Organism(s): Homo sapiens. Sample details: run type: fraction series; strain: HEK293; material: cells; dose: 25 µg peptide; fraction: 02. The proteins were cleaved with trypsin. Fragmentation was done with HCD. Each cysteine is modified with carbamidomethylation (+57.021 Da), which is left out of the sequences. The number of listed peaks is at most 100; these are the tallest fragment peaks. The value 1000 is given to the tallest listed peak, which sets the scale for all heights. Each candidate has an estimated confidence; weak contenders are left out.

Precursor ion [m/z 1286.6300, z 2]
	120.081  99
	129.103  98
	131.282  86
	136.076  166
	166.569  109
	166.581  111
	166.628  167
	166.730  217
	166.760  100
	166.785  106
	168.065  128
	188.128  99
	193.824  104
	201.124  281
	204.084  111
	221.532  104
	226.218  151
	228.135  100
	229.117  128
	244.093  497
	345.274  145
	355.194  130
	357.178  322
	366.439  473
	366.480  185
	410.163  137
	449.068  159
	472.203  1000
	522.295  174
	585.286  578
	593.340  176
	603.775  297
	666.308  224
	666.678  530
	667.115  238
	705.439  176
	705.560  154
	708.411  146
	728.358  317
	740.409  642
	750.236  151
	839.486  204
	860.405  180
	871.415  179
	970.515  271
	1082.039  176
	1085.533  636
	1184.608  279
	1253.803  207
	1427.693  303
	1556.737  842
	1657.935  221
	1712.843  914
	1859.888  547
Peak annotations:
522.295 → y4
593.340 → y5 +A
740.409 → y6 +F
839.486 → y7 +V
970.515 → y8 +M
1085.533 → y9 +D
1184.608 → y10 +V
1427.693 → y12 +QD
1556.737 → y13 +E
1712.843 → y15 +GV
1859.888 → y16 +F
229.117 → b2 +DI
357.178 → b3 +Q
472.203 → b4 +D
585.286 → b5 +L
201.124 → a2
244.093 → internal-QD
120.081 → immonium F
Best hit: DIQDLKFGVEQDVDMVFASFIR (prob. 0.90)
PTMs: none
Chemical formula: C116H178N28O36S
Mass error: -8.7 ppm
Matched intensity: 55%
Source protein: Pyruvate kinase PKM (PKM, P14618)
Location: 225-246
Neutral mass: 2571.245 Da
Stretches of unproven order: D1-I2, G8-V9, Q11-D12, S19-R22